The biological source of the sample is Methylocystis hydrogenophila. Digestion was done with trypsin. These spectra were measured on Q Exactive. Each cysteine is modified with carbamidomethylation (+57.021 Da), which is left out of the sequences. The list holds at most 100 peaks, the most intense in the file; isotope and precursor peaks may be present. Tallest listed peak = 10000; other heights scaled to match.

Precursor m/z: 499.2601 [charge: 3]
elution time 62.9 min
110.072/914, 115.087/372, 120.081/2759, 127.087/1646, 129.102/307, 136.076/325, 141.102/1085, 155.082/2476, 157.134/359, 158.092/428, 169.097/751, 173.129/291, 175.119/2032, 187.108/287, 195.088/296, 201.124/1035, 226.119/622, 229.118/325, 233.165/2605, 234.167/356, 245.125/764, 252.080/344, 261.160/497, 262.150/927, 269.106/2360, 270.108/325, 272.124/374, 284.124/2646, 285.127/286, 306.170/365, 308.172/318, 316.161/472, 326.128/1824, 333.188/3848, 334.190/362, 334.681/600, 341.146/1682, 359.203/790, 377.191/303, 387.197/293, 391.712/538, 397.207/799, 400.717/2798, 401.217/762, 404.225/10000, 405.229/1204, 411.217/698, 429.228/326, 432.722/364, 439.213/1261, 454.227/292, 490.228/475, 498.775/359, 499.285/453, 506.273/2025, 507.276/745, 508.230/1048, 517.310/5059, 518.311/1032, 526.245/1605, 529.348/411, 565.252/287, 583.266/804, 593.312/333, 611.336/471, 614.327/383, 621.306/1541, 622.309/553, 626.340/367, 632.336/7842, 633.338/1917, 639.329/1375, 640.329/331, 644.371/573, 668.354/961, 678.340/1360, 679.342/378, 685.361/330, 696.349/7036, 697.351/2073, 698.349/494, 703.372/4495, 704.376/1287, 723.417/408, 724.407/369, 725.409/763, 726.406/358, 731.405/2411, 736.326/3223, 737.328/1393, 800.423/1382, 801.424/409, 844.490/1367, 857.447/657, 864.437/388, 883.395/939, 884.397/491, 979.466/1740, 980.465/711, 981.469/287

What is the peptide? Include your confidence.
MHGISLGPADLAASR (99%)

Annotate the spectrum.
110.072 imm. H, 127.087 int GP-CO, 141.102 int PA-CO, 155.082 int GP, 158.092 y1-NH3, 169.097 int PA, 173.129 int IS-CO, 175.119 y1, 195.088 int HG, 201.124 int IS, 226.119 int GPA, 229.118 int DL, 245.125 y2-NH3, 262.150 y2, 269.106 b2, 270.108 b2 iso1, 284.124 int PAD, 285.127 int PAD iso1, 308.172 int HGI, 316.161 y3-NH3, 326.128 b3, 333.188 y3, 334.190 y3 iso1, 341.146 int GPAD, 387.197 y4-NH3, 391.712 y8-H2O++, 397.207 b8++, 400.717 y8++, 401.217 y8++ iso1, 404.225 y4, 405.229 y4 iso1, 411.217 a4, 429.228 y9++, 432.722 b9++, 439.213 b4, 508.230 b5-H2O, 517.310 y5, 518.311 y5 iso1, 526.245 b5, 611.336 a6, 632.336 y6, 633.338 y6 iso1, 639.329 b6, 640.329 b6 iso1, 668.354 a7, 678.340 b7-H2O, 679.342 b7-H2O iso1, 685.361 y7-H2O, 696.349 b7, 697.351 b7 iso1, 698.349 b7 iso2, 703.372 y7, 704.376 y7 iso1, 800.423 y8, 801.424 y8 iso1, 857.447 y9, 864.437 b9, 979.466 b10, 980.465 b10 iso1, 981.469 b10 iso2

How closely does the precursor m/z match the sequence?
Calculated m/z: 499.2610; error: -1.9 ppm.

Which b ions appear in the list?
b2, b3, b4, b5, b6, b7, b8, b9 and b10.